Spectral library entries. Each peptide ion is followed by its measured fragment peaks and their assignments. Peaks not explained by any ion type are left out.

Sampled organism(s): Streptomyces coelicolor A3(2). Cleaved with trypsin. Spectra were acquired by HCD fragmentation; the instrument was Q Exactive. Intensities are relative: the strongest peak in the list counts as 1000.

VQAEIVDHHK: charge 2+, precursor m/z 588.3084
  101.071[162] [Imm-Q]
  102.055[112] [Imm-E]
  110.071[1000] [Imm-H]
  129.101[688] [y1-H2O]
  130.086[222] [y1-NH3]
  147.112[283] [y1]
  200.139[129] [a2]
  211.106[409] [b2-NH3]
  228.133[722] [b2]
  266.158[287] [y2-H2O]
  284.170[314] [y2]
  299.169[217] [b3]
  410.201[118] [b4-H2O]
  421.229[357] [y3]
  536.257[175] [y4]
  635.324[231] [y5]
  748.403[189] [y6]
  877.444[174] [y7]
  930.472[144] [y8-H2O]
  948.485[474] [y8]
Confidence: secure, 99%

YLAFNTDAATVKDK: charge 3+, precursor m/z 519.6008
  120.080[513] [Imm-F]
  129.101[252] [y1-H2O]
  130.085[39] [y1-NH3]
  136.075[1000] [Imm-Y]
  143.081[23] [AA internal]
  147.112[42] [y1]
  157.132[19] [LA-CO internal]
  159.075[15] [DA-CO internal]
  185.127[18] [LA internal]
  187.070[26] [DA internal]
  188.101[24] [NT-CO internal]
  191.116[161] [AF-CO internal]
  198.086[19] [NT-H2O internal]
  199.070[24] [TD-H2O internal]
  216.096[46] [NT internal]
  217.079[13] [TD internal]
  219.111[53] [AF internal]
  228.168[28] [VK internal]
  244.127[47] [y2-H2O]
  249.158[362] [a2]
  262.115[35] [FN internal]
  262.138[95] [y2]
  277.153[97] [b2]
  313.112[15] [NTD-H2O internal]
  331.121[14] [NTD internal]
  333.153[15] [AFN internal]
  343.195[22] [VKD internal]
  348.188[28] [b3]
  359.154[18] [TDAA internal]
  372.220[35] [y3-H2O]
  390.232[89] [y3]
  444.241[17] [TVKD internal]
  489.300[42] [y4]
  590.346[48] [y5]
  661.382[52] [y6]
  732.419[57] [y7]
  847.442[50] [y8]
  948.499[34] [y9]
  1045.505[16] [y10-NH3]
  1062.535[35] [y10]
Confidence: secure, 99%